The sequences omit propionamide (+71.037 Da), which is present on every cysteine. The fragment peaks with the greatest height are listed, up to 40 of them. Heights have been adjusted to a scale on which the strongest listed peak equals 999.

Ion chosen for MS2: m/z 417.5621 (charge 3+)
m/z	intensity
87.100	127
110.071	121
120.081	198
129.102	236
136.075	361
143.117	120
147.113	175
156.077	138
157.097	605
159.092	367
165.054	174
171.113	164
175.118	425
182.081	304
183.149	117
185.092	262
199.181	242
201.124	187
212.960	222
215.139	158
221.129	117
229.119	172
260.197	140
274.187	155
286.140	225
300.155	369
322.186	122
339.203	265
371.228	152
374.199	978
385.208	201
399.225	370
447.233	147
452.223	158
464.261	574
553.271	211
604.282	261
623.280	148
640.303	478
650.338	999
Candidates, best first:
1. LDAVVISTNYR: 99%
Modified residues: none
Calculated monoisotopic mass: 1249.6667 Da
Precursor error: -1.7 ppm
Explained intensity: 32%
Bond coverage: 7 of 10
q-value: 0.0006
Neutral mass: 1249.664 Da
Fragment ions:
mz,ion
175.118,y1
452.223,y3
553.271,y4
640.303,y5
229.119,b2
300.155,b3
399.225,b4
623.280,y5-NH3
201.124,a2
371.228,a4
286.140,int(DAV)
385.208,int(DAVV)
136.075,immonium Y

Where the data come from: Species: Bos taurus. Sample details: strain: German Holstein; material: kidney cortex and medulla; medium: total mixed ration, 15% crude protein. Proteins were cut into peptides with trypsin. Acquired on Q Exactive HF.